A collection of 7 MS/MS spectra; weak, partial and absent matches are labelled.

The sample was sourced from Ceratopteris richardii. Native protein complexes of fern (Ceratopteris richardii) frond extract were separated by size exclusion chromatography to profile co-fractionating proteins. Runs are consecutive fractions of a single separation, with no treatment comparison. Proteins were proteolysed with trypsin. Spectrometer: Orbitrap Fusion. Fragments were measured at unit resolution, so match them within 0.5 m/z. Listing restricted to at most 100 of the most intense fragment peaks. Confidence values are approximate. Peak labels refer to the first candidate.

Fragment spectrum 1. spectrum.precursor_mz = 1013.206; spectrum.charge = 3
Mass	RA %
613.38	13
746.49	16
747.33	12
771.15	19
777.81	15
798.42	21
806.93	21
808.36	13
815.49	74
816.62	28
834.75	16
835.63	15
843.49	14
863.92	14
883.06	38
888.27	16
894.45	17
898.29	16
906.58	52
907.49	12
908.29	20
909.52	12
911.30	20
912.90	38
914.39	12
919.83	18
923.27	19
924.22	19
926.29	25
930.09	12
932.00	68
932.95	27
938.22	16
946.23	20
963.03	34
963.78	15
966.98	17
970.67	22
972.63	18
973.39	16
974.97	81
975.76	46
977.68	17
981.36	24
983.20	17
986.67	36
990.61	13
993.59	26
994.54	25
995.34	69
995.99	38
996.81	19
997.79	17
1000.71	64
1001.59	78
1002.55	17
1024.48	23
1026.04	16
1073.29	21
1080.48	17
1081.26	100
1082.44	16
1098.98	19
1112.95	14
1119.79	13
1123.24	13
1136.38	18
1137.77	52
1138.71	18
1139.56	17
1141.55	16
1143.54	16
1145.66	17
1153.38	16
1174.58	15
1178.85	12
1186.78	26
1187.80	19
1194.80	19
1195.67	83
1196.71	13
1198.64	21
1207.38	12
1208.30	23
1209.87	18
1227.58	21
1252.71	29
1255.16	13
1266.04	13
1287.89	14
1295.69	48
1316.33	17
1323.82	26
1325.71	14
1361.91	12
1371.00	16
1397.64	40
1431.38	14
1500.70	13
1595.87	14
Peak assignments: [(815.49, "y7"), (1143.54, "y10"), (771.15, "y14++"), (906.58, "y17++"), (974.97, "y18++"), (1024.48, "y19++"), (1081.26, "y20++"), (1137.77, "y21++"), (1323.82, "y25++"), (1397.64, "y26++"), (932.00, "y26+++"), (613.38, "b11++"), (883.06, "b17++ or y25+++"), (1295.69, "y24++ or b12-NH3"), (816.62, "y7 13C")]
Peptide candidates:
- QDFGSIDILVHSLANGPEVTKPLLETSR picked at isotope +1 [98%]
Modified residues: none; Bond coverage: 10 of 27; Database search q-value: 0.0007; Organism: Ceratopteris richardii

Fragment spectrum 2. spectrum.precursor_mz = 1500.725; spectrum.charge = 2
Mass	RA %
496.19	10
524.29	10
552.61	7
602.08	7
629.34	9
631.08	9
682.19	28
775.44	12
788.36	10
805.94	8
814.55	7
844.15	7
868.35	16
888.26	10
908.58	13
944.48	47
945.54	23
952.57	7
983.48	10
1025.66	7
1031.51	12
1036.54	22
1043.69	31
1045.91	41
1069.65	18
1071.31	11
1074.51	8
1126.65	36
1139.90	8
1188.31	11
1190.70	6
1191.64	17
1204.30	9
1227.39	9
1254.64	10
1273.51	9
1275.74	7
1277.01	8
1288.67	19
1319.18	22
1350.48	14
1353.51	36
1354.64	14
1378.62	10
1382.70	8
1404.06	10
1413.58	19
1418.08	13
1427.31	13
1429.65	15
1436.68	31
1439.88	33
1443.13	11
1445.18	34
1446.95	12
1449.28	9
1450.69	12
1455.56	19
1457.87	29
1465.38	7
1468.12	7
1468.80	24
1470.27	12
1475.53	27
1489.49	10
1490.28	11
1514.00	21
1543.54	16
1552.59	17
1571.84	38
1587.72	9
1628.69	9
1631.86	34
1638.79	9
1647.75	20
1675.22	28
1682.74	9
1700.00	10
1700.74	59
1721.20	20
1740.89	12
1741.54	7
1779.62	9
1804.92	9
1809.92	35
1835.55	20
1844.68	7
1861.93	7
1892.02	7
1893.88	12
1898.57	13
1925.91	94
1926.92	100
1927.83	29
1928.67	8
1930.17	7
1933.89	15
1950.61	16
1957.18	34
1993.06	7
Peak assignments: [(944.48, "y9"), (1043.69, "y10"), (1190.70, "y11"), (1353.51, "y12"), (1571.84, "y14"), (1700.00, "y15"), (1925.91, "y17"), (1074.51, "b10"), (1809.92, "b16"), (1025.66, "y10-H2O"), (814.55, "b8-H2O"), (1628.69, "b15-H2O"), (945.54, "y9 13C"), (1354.64, "y12 13C"), (1926.92, "y17 13C")]
Peptide candidates:
- GVLDGQFDELPEQAFYM[+15.9949]VGGIDEVVQK picked at isotope +1 [90%]
Modified residues: oxidation on M17; Bond coverage: 7 of 26; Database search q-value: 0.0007; Organism: Ceratopteris richardii

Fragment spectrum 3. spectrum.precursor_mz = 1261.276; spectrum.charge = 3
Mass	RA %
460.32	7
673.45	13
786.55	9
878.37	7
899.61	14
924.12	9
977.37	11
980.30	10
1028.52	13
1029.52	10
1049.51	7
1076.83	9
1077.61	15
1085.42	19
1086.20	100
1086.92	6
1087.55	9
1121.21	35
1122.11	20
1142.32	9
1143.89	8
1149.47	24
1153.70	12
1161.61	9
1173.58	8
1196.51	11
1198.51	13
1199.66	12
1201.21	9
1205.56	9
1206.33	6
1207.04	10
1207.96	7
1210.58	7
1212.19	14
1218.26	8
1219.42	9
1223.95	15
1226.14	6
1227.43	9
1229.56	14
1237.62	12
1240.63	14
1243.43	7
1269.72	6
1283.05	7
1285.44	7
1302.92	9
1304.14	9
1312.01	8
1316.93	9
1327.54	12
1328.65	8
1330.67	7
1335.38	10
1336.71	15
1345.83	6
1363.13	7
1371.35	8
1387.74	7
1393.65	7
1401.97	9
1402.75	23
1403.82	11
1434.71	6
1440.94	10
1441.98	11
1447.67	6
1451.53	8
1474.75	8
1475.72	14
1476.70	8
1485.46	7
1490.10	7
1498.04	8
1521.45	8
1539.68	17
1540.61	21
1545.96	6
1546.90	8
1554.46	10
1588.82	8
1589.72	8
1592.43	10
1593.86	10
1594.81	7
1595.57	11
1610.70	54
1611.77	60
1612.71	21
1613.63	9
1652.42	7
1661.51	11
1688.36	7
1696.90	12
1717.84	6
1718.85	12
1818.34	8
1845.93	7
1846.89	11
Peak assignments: [(460.32, "y4"), (673.45, "y6"), (786.55, "y7"), (899.61, "y8"), (1028.52, "y9"), (1198.51, "y11"), (1327.54, "y12"), (1474.75, "y13"), (1588.82, "y14"), (1717.84, "y15"), (1845.93, "y16"), (980.30, "y17++"), (1085.42, "y19++"), (1121.21, "y20++"), (878.37, "b8"), (977.37, "b9"), (1149.47, "b11"), (1335.38, "b13"), (1539.68, "b15"), (1610.70, "b16"), (1153.70, "b22++"), (1227.43, "b23++"), (1554.46, "b29++"), (1087.55, "b21-H2O++"), (1029.52, "y9 13C"), (1199.66, "y11 13C"), (1328.65, "y12 13C"), (1589.72, "y14 13C")]
Peptide candidates:
- KYGQDATNVGDEGGFAPNIQENM[+15.9949]EGLELLNVAIEK picked at isotope +2 [45%]
- KYGQDATNVGDEGGFAPNIQEN[+0.9840]M[+15.9949]EGLELLNVAIEK picked at isotope +1 [35%]
- KYGQDATNVGDEGGFAPN[+0.9840]IQENM[+15.9949]EGLELLNVAIEK picked at isotope +1 [15%]
- KYGQDATNVGDEGGFAPNIQ[+0.9840]ENM[+15.9949]EGLELLNVAIEK picked at isotope +1 [5%]
A deamidated peptide is hard to tell from a heavier isotope of the unmodified one.
Organism: Ceratopteris richardii

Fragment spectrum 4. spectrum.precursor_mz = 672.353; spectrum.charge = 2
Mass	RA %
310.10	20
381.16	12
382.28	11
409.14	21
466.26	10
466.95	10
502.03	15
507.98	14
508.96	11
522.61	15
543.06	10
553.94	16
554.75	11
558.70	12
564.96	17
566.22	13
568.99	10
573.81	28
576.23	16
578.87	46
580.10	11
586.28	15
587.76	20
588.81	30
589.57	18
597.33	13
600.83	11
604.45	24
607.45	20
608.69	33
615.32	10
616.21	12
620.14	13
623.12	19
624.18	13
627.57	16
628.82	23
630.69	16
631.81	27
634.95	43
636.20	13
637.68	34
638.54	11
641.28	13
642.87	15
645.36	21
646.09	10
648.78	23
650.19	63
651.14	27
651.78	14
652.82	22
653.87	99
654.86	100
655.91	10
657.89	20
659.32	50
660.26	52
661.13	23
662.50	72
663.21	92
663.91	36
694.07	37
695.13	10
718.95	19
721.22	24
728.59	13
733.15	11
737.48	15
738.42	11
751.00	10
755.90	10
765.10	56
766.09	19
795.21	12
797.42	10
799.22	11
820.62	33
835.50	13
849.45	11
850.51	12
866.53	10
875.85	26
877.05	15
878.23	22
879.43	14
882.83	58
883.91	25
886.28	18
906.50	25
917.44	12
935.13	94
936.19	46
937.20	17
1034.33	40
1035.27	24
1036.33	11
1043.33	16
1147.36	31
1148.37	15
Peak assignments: [(507.98, "y5"), (623.12, "y6"), (694.07, "y7"), (765.10, "y8"), (878.23, "y9"), (935.13, "y10"), (1034.33, "y11"), (1147.36, "y12"), (310.10, "b3"), (409.14, "b4"), (466.26, "b5"), (650.19, "b7"), (721.22, "b8"), (663.21, "parent-H2O++"), (651.14, "b7 13C"), (695.13, "y7 13C"), (766.09, "y8 13C"), (936.19, "y10 13C"), (1035.27, "y11 13C"), (1148.37, "y12 13C")]
Peptide candidates:
- PVIVGLAADSGC[+57.0215]GK [99%]
Modified residues: carbamidomethylation on C12; Bond coverage: 8 of 13; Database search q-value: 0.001; Organism: Ceratopteris richardii

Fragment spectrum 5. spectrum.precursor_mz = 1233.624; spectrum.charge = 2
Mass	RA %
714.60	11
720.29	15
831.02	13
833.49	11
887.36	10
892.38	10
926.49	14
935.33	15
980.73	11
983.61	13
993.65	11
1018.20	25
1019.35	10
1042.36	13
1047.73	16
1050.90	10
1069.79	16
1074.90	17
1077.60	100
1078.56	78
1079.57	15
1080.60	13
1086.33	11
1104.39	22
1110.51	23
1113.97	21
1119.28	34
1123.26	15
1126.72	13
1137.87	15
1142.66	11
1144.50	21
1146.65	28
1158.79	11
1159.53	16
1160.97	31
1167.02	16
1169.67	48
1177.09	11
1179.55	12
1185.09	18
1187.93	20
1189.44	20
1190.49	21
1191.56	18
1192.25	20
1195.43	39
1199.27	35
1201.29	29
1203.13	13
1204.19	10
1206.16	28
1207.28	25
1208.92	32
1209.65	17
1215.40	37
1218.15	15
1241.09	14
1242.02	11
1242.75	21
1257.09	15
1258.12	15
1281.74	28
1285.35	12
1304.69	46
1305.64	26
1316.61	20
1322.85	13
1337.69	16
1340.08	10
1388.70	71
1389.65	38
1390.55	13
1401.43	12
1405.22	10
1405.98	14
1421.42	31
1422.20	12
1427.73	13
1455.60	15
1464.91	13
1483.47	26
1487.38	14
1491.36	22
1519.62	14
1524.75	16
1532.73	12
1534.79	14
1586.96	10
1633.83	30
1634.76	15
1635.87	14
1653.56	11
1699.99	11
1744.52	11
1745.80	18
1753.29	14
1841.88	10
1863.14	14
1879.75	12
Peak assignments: [(720.29, "y8"), (833.49, "y9"), (1077.60, "y11"), (1190.49, "y12"), (1304.69, "y13"), (1532.73, "y15"), (1633.83, "y16"), (1863.14, "y18"), (1119.28, "y22++"), (1388.70, "b13"), (1745.80, "b16"), (1144.50, "b11-NH3"), (1078.56, "y11 13C"), (1191.56, "y12 13C"), (1305.64, "y13 13C"), (1389.65, "b13 13C"), (1634.76, "y16 13C")]
Peptide candidates:
- VELSSSTQTDINLPFITADASGAK picked at isotope +1 [90%]
Modified residues: none; Bond coverage: 9 of 23; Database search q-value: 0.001

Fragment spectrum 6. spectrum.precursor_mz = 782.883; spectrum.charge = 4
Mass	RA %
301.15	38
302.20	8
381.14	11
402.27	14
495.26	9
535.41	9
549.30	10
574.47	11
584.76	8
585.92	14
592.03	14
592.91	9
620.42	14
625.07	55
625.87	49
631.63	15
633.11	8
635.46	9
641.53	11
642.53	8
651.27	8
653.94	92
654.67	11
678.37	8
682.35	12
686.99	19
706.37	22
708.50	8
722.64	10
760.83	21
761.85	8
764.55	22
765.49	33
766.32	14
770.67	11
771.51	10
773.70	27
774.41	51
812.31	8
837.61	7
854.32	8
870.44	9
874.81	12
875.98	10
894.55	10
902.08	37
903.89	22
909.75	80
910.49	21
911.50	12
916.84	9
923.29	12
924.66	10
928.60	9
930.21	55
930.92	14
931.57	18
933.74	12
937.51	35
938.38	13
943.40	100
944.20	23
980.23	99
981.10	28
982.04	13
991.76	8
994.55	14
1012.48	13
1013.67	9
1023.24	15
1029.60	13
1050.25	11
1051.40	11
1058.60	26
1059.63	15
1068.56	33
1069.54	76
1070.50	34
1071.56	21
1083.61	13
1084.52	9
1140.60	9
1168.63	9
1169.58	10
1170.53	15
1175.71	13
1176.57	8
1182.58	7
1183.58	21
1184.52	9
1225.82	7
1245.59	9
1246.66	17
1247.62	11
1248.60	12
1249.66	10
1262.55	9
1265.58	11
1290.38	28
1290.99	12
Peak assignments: [(301.15, "y3"), (402.27, "y4"), (549.30, "y5"), (1012.48, "y9"), (1083.61, "y10"), (933.74, "y17++"), (574.47, "b11++"), (1262.55, "b12"), (837.61, "b16++"), (894.55, "b17++"), (930.21, "b18++"), (1023.24, "b19++"), (1175.71, "b22++"), (1290.38, "b24++"), (1245.59, "b12-NH3"), (1058.60, "b20++ or b10-H2O"), (1013.67, "y9 13C"), (1084.52, "y10 13C")]
Peptide candidates:
- GPIENLSDHLADPTVNNAWAYATQFTPGK picked at isotope +1 [95%]
Modified residues: none; Bond coverage: 11 of 28; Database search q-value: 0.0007

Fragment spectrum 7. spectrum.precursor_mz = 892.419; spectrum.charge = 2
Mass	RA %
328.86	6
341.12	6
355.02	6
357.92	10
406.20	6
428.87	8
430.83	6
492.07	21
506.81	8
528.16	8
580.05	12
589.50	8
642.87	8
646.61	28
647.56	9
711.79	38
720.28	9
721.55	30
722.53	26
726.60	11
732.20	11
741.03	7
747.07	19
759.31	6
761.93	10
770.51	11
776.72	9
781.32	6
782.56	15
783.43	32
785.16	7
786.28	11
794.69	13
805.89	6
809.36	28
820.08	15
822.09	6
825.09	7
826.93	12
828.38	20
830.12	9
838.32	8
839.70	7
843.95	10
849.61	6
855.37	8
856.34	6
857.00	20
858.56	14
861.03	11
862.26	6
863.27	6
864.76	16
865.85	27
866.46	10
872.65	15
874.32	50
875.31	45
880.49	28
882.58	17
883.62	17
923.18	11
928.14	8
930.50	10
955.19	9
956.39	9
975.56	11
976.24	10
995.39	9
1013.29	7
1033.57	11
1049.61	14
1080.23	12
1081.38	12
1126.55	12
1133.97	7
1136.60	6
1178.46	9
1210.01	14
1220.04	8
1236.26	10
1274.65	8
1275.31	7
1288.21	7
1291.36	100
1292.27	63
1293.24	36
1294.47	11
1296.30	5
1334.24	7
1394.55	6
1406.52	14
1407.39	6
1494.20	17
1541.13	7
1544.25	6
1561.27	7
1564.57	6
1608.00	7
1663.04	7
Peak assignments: [(809.36, "y7"), (1291.36, "y12"), (1406.52, "y13"), (1564.57, "y15"), (492.07, "b5"), (975.56, "y9-H2O"), (1274.65, "y12-NH3"), (1292.27, "y12 13C"), (1407.39, "y13 13C")]
Peptide candidates:
- MSASDPNSAIYVTDSPK picked at isotope +1 [98%]
Modified residues: none; Bond coverage: 4 of 16; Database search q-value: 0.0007; Organism: Ceratopteris richardii